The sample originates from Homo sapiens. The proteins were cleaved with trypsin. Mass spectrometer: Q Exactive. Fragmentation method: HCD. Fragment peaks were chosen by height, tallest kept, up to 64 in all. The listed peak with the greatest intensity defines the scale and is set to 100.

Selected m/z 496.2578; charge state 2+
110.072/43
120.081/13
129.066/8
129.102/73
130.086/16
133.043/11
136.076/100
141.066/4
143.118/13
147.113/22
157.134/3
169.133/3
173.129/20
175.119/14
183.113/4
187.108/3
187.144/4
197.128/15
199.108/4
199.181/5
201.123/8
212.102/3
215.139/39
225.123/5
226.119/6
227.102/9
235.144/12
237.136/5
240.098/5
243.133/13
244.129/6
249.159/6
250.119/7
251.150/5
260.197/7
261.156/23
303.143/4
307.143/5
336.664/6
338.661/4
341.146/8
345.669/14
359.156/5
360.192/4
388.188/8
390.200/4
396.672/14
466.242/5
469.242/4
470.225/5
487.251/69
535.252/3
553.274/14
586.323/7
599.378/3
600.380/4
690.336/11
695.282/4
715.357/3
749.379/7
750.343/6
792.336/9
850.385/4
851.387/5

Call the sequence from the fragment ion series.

The precursor is at m/z 496.2578, its charge is 2+, and its neutral mass is 990.501 Da.

The y series goes from the C-terminus, and its starting value is water plus a proton (19.018):
y1 147.113: +128.095 = K
y2 261.156: +114.043 = N
y3 390.200: +129.044 = E
y4 487.251: +97.051 = P
y5 586.323: +99.072 = V
y6 749.379: +163.056 = Y
What is left from the last y ion to MH+: 242.13 = a gap that fits E + L/I, or K + N (order open)

So far the sequence reads [242.13 Da]YVPENK, with masses in place of the unread parts.

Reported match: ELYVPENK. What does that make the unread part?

- EL: calculated 242.127, observed 242.13
The peptide's calculated mass is 990.502 Da.

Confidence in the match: 99%
Peaks accounted for: 129.10 [y1-H2O+], 130.09 [y1-NH3+], 136.08 [imm(Y)], 147.11 [y1+], 169.13 [VP-CO internal], 197.13 [VP internal], 199.11 [PE-CO internal], 215.14 [a2+], 225.12 [b2-H2O+], 227.10 [PE internal], 243.13 [b2+], 244.13 [y4++], 261.16 [y2+], 341.15 [PEN internal], 360.19 [YVP internal], 388.19 [b3-H2O+], 390.20 [y3+], 469.24 [y4-H2O+], 470.23 [y4-NH3+], 487.25 [y4+], 586.32 [y5+], 749.38 [y6+]